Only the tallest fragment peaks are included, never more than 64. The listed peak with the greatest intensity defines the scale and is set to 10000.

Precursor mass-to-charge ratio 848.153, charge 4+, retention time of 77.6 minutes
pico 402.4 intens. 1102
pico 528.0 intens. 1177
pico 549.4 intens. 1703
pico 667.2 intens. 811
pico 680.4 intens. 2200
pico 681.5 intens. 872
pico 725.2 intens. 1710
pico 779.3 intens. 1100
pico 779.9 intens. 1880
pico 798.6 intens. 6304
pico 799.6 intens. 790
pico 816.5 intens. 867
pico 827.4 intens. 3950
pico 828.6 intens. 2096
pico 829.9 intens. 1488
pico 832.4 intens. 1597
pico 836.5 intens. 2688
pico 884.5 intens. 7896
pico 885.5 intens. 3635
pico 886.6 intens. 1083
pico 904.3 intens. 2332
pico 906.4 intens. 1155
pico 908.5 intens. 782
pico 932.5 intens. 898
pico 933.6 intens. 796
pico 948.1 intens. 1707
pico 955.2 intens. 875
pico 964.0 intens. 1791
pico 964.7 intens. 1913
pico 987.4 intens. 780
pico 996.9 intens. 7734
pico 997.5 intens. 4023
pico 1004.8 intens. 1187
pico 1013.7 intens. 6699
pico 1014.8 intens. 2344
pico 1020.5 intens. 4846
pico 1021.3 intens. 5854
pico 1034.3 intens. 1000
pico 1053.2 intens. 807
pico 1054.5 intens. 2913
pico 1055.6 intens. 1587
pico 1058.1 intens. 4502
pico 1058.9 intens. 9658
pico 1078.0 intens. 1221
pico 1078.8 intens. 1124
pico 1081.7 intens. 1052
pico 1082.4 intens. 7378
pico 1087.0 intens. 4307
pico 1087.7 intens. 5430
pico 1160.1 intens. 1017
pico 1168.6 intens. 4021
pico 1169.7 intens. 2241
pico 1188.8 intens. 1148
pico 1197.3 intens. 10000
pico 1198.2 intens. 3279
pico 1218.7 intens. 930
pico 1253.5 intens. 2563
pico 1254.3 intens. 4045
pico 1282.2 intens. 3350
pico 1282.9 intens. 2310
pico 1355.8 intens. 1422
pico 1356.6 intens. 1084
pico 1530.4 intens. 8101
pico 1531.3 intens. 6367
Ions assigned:
* 402.4 = y4+
* 528.0 = y10++
* 549.4 = y5+
* 680.4 = y6+
* 681.5 = y6+ iso1
* 827.4 = y7+
* 828.6 = y7+ iso1
* 884.5 = y8+
* 885.5 = y8+ iso1
* 906.4 = b17++
* 964.0 = b18++
* 997.5 = y9+
* 1013.7 = b19++
* 1054.5 = y10+
* 1055.6 = y10+ iso1
* 1078.0 = b20-H2O++
* 1087.0 = b20++
* 1168.6 = b21++ or b11+
* 1188.8 = y22-H2O++ or b22-NH3++
* 1197.3 = b22++
* 1253.5 = b23++
* 1282.2 = b24++
* 1355.8 = b25++
* 1530.4 = b28++
Ranking:
1. MDM[+15.9949]AISALFDGDLSKAEDVFYGLGFMM[+15.9949]ALAK [0.45]
2. M[+15.9949]DMAISALFDGDLSKAEDVFYGLGFMM[+15.9949]ALAK [0.40]
3. MDM[+15.9949]AISALFDGDLSKAEDVFYGLGFM[+15.9949]MALAK [0.10]
4. M[+15.9949]DMAISALFDGDLSKAEDVFYGLGFM[+15.9949]MALAK [0.05]

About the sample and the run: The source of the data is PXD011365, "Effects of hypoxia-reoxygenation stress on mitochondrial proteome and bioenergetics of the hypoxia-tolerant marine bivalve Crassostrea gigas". The sample under study is from Magallana gigas. Sample details: material: gill mitochondria. Protease: trypsin. Spectra were acquired by CID fragmentation. Low-resolution MS/MS; allow 0.5 m/z on fragment masses.